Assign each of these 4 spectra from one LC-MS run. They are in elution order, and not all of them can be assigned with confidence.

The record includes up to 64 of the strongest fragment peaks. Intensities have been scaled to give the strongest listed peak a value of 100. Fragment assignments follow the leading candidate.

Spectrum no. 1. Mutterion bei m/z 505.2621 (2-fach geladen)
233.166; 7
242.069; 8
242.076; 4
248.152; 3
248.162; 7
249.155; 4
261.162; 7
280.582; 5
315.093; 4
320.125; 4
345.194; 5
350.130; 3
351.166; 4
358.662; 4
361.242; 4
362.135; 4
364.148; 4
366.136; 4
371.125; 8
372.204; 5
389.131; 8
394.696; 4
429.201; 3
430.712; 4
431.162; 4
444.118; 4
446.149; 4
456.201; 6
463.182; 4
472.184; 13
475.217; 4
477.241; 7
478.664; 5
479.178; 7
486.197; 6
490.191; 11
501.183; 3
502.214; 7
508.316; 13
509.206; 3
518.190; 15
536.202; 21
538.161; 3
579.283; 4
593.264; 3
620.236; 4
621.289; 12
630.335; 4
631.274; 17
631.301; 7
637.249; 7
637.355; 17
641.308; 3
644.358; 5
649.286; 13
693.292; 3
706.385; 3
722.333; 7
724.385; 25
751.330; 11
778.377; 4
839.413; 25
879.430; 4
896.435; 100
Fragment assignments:
* 896.44 = y8
* 724.39 = y6
* 839.41 = y7
* 637.36 = y5
* 631.27 = b6-H2O
* 508.32 = y4
* 649.29 = b6
* 621.29 = a6
* 389.13 = int(GDSE)
* 502.21 = b5
* 248.16 = y2
* 479.18 = int(DSEF)
* 364.15 = int(SEF)
* 361.24 = y3
* 706.39 = y6-H2O
Assignment: IGDSEFITK
Chance of being right: 0.99
Theoretical neutral mass: 1008.5128 Da
Share of listed intensity explained: 49%
Bond coverage: 7 of 8
Order taken from the database: T8-K9

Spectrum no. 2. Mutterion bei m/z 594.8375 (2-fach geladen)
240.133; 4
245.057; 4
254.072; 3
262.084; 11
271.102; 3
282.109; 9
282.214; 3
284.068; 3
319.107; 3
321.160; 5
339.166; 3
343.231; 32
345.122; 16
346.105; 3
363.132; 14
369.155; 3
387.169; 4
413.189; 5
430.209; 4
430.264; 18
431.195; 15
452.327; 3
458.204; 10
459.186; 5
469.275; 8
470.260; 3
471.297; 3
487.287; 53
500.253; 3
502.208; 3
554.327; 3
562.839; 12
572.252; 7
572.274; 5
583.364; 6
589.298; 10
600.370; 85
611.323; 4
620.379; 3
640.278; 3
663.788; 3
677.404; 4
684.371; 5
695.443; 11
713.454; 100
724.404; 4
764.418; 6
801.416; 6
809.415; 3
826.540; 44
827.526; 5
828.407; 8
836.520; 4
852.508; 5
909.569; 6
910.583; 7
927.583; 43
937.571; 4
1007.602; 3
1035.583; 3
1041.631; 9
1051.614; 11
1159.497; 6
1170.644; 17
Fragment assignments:
* 713.45 = y7
* 600.37 = y6
* 487.29 = y5
* 826.54 = y8
* 927.58 = y9
* 343.23 = y3
* 430.26 = y4
* 345.12 = b3-H2O
* 363.13 = b3
* 562.84 = precursor-CH4SO^2
* 262.08 = b2
* 695.44 = y7-H2O
* 458.20 = b4-H2O
* 589.30 = b5
* 1041.63 = y10
* 469.28 = y5-H2O
* 909.57 = y9-H2O
* 459.19 = b4-NH3
* 572.27 = b5-NH3
* 684.37 = b6-H2O
* 245.06 = b2-NH3
* 346.11 = b3-NH3
* 470.26 = y5-NH3
Assignment: M[+15.9949]NTILLGSPVK
Chance of being right: 0.99
Theoretical neutral mass: 1187.6584 Da
Share of listed intensity explained: 71%
Bond coverage: 8 of 10
Source protein: Protein LEG1 homolog (leg1, Q5QT17)
Position in protein: 304-314
Order taken from the database: P9-K11

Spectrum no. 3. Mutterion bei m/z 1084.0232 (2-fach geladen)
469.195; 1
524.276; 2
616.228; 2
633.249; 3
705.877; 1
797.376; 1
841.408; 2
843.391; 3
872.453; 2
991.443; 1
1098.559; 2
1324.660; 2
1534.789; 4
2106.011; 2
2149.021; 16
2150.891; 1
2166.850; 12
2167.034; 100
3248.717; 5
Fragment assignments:
* 2167.03 = precursor
* 1534.79 = y13
* 633.25 = b5
* 843.39 = b7
* 616.23 = b5-NH3
* 841.41 = y14^2
* 1324.66 = y11
* 1098.56 = y9
* 872.45 = y7
* 469.20 = b4-NH3
Assignment: QEEVM[+15.9949]PLPEPEPVIEC[+57.0215]VR
Chance of being right: 0.90
Theoretical neutral mass: 2166.0337 Da
Share of listed intensity explained: 74%
Bond coverage: 5 of 17
Order taken from the database: Q1-V4, P6-L7, P8-E9, P10-E11, P12-R18

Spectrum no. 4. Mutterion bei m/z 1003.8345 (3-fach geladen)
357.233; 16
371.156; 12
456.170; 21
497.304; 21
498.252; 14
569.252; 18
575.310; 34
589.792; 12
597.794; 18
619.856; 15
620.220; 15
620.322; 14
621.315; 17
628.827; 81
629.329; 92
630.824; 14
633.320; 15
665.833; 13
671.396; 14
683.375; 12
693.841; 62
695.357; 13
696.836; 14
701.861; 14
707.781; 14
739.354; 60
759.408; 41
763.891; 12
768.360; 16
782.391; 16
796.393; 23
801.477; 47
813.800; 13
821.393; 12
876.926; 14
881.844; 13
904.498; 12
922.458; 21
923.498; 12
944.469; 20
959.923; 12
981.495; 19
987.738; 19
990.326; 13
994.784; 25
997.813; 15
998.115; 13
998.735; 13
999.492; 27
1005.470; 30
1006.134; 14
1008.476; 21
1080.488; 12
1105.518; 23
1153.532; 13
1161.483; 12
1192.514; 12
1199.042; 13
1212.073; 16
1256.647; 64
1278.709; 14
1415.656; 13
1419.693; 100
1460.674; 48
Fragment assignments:
* 1419.69 = y12
* 629.33 = y11^2 13C
* 628.83 = y11^2
* 1256.65 = y11
* 1460.67 = b14-NH3
* 801.48 = y7
* 575.31 = y5
* 456.17 = int(PDNE)
* 944.47 = b9-H2O
* 569.25 = int(PDNEL)
* 997.81 = precursor-H2O^3
* 620.32 = y11-NH3^2
* 1199.04 = y21^2
Assignment: IGLSELFDSANLC[+57.0215]GLYPDNELLLTDAR
Chance of being right: 0.60
Close rivals: anything else (0.40)

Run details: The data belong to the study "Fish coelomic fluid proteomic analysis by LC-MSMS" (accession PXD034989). Protease used: trypsin. Run on timsTOF Pro.